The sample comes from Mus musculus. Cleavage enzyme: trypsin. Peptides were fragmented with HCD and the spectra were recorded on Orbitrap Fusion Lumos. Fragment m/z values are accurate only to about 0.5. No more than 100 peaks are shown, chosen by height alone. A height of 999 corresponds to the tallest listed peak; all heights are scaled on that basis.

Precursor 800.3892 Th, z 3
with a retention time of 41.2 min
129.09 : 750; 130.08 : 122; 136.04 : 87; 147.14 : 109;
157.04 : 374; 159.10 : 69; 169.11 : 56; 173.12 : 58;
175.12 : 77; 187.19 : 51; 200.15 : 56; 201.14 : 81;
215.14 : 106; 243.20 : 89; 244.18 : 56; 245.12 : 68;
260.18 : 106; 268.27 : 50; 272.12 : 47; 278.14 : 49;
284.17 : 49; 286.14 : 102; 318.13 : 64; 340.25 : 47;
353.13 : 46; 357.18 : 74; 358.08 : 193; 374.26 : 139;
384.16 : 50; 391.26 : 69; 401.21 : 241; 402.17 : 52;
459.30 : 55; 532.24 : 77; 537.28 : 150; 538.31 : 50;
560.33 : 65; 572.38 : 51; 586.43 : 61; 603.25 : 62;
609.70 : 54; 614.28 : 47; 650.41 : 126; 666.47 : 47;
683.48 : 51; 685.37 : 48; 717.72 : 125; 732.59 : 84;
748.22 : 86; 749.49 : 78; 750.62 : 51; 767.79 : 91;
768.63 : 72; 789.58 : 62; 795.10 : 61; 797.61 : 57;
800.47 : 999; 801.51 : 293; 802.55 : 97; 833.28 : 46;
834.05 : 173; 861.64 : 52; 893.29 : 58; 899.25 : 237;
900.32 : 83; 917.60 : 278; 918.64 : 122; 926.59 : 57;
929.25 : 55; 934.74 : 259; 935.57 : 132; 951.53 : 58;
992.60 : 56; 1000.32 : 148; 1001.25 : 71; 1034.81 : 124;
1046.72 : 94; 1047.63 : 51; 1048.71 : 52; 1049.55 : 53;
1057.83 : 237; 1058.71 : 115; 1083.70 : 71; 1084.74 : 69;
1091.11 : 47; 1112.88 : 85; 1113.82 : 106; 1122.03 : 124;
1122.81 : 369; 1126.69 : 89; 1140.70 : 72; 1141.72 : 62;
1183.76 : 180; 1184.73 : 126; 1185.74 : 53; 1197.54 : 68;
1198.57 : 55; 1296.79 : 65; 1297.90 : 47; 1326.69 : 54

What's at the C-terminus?
Residue: lysine (K).

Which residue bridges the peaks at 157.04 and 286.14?
The gap is 129.10, which matches glutamate (E), residue mass 129.04.

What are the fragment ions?
  147.14 y1 +K
  260.18 y2 +L
  374.26 y3 +N
  537.28 y4 +Y
  650.41 y5 +L
  749.49 y6 +V
  917.60 y8 +PA
  459.30 y8++
  1046.72 y9 +E
  1183.76 y10 +H
  1296.79 y11 +L
  717.72 y12++ +H
  767.79 y13++ +T
  899.25 y15++ +MM
  934.74 y16++ +A
  1000.32 y17++ +M
  1057.83 y18++ +D
  1122.03 y19++ +E
  157.04 b1 +(+43.01)-I
  286.14 b2 +E
  401.21 b3 +D
  532.24 b4 +M
  603.25 b5 +A
  243.20 y2-NH3
  129.09 a1 or y1-H2O
  136.04 Y immonium
  402.17 b3 M+1
  538.31 y4 M+1
  918.64 y8 M+1
  1047.63 y9 M+1
  1184.73 y10 M+1
  1297.90 y11 M+1

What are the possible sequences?
(+43.01)-IEDMAMMTHLHEPAVLYNLK
Conf.: fairly high, 85%

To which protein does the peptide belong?
Myosin-2 (Myh2, G3UW82), residues 88 to 107 (other genes whose proteins hold it: 3).

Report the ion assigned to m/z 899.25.
At m/z 899.25: y15++, corresponding to the last 15 residues (MMTHLHEPAVLYNLK), charge 2+.